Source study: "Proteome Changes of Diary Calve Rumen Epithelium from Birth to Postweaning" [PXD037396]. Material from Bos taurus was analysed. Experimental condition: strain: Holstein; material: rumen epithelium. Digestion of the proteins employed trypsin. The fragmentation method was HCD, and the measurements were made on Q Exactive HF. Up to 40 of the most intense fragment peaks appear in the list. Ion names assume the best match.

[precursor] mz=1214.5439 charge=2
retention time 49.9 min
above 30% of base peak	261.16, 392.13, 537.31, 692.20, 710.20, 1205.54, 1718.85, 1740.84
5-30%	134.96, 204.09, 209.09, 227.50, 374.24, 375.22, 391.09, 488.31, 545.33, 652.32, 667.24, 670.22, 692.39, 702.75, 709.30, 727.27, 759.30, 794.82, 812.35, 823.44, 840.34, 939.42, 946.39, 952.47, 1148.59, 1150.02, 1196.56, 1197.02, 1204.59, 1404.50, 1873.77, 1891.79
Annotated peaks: -
Candidate peptides: unidentified
Observed mass: 2427.073 Da